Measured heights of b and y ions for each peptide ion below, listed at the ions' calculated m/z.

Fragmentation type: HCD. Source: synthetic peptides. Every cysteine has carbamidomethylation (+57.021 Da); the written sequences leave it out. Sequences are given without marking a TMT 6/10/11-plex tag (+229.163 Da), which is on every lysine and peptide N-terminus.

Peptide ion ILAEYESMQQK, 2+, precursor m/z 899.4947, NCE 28
<mz>343.254</mz><i>100</i> = b1, <mz>376.276</mz><i>46</i> = y1, <mz>456.338</mz><i>69</i> = b2,
<mz>504.334</mz><i>27</i> = y2, <mz>527.375</mz><i>42</i> = b3, <mz>632.393</mz><i>21</i> = y3,
<mz>656.418</mz><i>50</i> = b4, <mz>728.371</mz><i>1</i> = y10²⁺, <mz>763.433</mz><i>13</i> = y4,
<mz>819.481</mz><i>22</i> = b5, <mz>850.465</mz><i>37</i> = y5, <mz>948.524</mz><i>28</i> = b6,
<mz>979.508</mz><i>18</i> = y6, <mz>1035.556</mz><i>11</i> = b7, <mz>1142.571</mz><i>26</i> = y7,
<mz>1166.596</mz><i>6</i> = b8, <mz>1271.614</mz><i>17</i> = y8, <mz>1294.655</mz><i>7</i> = b9,
<mz>1342.651</mz><i>22</i> = y9, <mz>1422.714</mz><i>5</i> = b10, <mz>1455.735</mz><i>24</i> = y10

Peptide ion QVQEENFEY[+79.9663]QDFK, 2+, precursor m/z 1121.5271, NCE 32
<mz>358.229</mz><i>57</i> = b1, <mz>376.276</mz><i>36</i> = y1, <mz>457.297</mz><i>36</i> = b2,
<mz>523.344</mz><i>100</i> = y2, <mz>585.356</mz><i>27</i> = b3, <mz>638.371</mz><i>16</i> = y3,
<mz>714.398</mz><i>26</i> = b4, <mz>766.430</mz><i>14</i> = y4, <mz>843.441</mz><i>23</i> = b5,
<mz>957.484</mz><i>14</i> = b6, <mz>1009.459</mz><i>13</i> = y5, <mz>1104.552</mz><i>19</i> = b7,
<mz>1138.502</mz><i>8</i> = y6, <mz>1233.595</mz><i>19</i> = b8, <mz>1285.570</mz><i>13</i> = y7,
<mz>1399.613</mz><i>9</i> = y8, <mz>1476.625</mz><i>5</i> = b9, <mz>1528.656</mz><i>5</i> = y9,
<mz>1604.683</mz><i>5</i> = b10, <mz>1657.698</mz><i>5</i> = y10, <mz>1719.710</mz><i>17</i> = b11

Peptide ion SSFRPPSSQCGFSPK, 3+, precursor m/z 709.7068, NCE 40
<mz>237.168</mz><i>7</i> = y2²⁺, <mz>317.202</mz><i>29</i> = b1, <mz>354.206</mz><i>7</i> = b4²⁺,
<mz>376.276</mz><i>57</i> = y1, <mz>404.234</mz><i>21</i> = b2, <mz>473.328</mz><i>100</i> = y2,
<mz>494.774</mz><i>2</i> = b7²⁺, <mz>538.290</mz><i>4</i> = b8²⁺, <mz>551.303</mz><i>20</i> = b3,
<mz>560.361</mz><i>32</i> = y3, <mz>602.320</mz><i>3</i> = b9²⁺, <mz>682.335</mz><i>9</i> = b10²⁺,
<mz>707.429</mz><i>22</i> = y4, <mz>710.858</mz><i>34</i> = y11²⁺, <mz>764.450</mz><i>20</i> = y5,
<mz>784.380</mz><i>15</i> = b12²⁺, <mz>788.909</mz><i>4</i> = y12²⁺, <mz>827.896</mz><i>11</i> = b13²⁺,
<mz>862.443</mz><i>5</i> = y13²⁺, <mz>905.959</mz><i>4</i> = y14²⁺, <mz>924.481</mz><i>15</i> = y6,
<mz>1052.540</mz><i>4</i> = y7, <mz>1075.573</mz><i>4</i> = b8, <mz>1139.572</mz><i>5</i> = y8,
<mz>1203.632</mz><i>4</i> = b9, <mz>1226.604</mz><i>4</i> = y9, <mz>1323.656</mz><i>5</i> = y10,
<mz>1420.709</mz><i>15</i> = y11, <mz>1567.752</mz><i>3</i> = b12, <mz>1654.785</mz><i>4</i> = b13

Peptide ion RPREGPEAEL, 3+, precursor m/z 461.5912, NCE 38
<mz>132.102</mz><i>28</i> = y1, <mz>193.639</mz><i>3</i> = b1²⁺, <mz>320.216</mz><i>6</i> = b3²⁺,
<mz>384.738</mz><i>3</i> = b4²⁺, <mz>386.271</mz><i>4</i> = b1, <mz>413.248</mz><i>3</i> = b5²⁺,
<mz>461.775</mz><i>6</i> = b6²⁺, <mz>526.296</mz><i>100</i> = b7²⁺, <mz>561.815</mz><i>25</i> = b8²⁺,
<mz>626.336</mz><i>26</i> = b9²⁺

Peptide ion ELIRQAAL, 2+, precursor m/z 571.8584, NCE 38
<mz>132.102</mz><i>27</i> = y1, <mz>203.139</mz><i>18</i> = y2, <mz>359.213</mz><i>100</i> = b1,
<mz>371.245</mz><i>55</i> = b4²⁺, <mz>435.274</mz><i>27</i> = b5²⁺, <mz>470.793</mz><i>27</i> = b6²⁺,
<mz>472.297</mz><i>45</i> = b2, <mz>506.311</mz><i>45</i> = b7²⁺, <mz>558.336</mz><i>9</i> = y5,
<mz>585.381</mz><i>45</i> = b3, <mz>671.420</mz><i>9</i> = y6, <mz>784.504</mz><i>27</i> = y7

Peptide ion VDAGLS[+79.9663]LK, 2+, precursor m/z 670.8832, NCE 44
<mz>329.239</mz><i>30</i> = b1, <mz>376.276</mz><i>100</i> = y1, <mz>444.266</mz><i>88</i> = b2,
<mz>489.360</mz><i>21</i> = y2, <mz>515.303</mz><i>20</i> = b3, <mz>572.324</mz><i>34</i> = b4,
<mz>685.408</mz><i>11</i> = b5